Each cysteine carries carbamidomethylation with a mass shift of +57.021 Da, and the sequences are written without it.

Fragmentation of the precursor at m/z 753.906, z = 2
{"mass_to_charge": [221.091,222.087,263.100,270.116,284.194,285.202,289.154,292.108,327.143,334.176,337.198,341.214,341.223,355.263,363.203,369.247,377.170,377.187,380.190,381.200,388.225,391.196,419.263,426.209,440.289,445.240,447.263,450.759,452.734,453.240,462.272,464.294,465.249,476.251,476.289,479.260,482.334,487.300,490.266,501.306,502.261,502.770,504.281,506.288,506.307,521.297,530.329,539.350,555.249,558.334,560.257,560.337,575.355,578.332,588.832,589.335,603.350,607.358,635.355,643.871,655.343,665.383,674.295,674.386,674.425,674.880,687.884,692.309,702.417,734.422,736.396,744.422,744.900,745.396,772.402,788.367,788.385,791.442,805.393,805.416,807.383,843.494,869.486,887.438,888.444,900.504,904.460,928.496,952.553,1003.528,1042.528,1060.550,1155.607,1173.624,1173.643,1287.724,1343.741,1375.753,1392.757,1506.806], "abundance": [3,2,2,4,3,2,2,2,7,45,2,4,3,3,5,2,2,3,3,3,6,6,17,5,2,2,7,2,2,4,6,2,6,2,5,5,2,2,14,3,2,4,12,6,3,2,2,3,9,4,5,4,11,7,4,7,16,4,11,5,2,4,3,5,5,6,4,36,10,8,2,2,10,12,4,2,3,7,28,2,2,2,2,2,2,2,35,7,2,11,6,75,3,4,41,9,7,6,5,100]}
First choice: YGLIGVVIHEVGHN
Probability correct: 99%
Modified residues: none; Calculated monoisotopic mass: 1505.7991 Da; Explained intensity: 70%; From protein: Membrane alanine aminopeptidase (CCNA_01202, A0A0H3C5Y0); Observed mass: 1505.797 Da; Cleavage: one end was not made by the enzyme; Stretches of unproven order: none
Peak assignments: 221.09 -> b2, 270.12 -> y2, 284.19 -> int GLI, 327.14 -> y3, 334.18 -> b3, 369.25 -> int IGVV, 380.19 -> int IHE, 419.26 -> a4, 426.21 -> y4, 447.26 -> b4, 452.73 -> y8++, 476.29 -> a5, 479.26 -> int VIHE, 502.26 -> y9++, 504.28 -> b5, 555.25 -> y5, 575.36 -> a6, 603.35 -> b6, 635.36 -> y12-NH3++, 643.87 -> y12++, 674.30 -> y6-H2O, 674.43 -> a7, 687.88 -> b13++, 692.31 -> y6, 702.42 -> b7, 744.90 -> p-H2O++, 745.40 -> p-NH3++, 788.37 -> y7-NH3, 805.39 -> y7, 887.44 -> y8-NH3, 888.44 -> y8-NH3 M+1, 904.46 -> y8, 952.55 -> b9, 1003.53 -> y9, 1042.53 -> y10-H2O, 1060.55 -> y10, 1173.64 -> y11, 1343.74 -> y13, 1506.81 -> p

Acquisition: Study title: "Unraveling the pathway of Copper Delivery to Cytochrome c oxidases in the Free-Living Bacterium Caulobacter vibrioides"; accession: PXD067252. Derived from Caulobacter vibrioides NA1000. Protease for the digest: trypsin. The spectra were recorded on timsTOF Pro.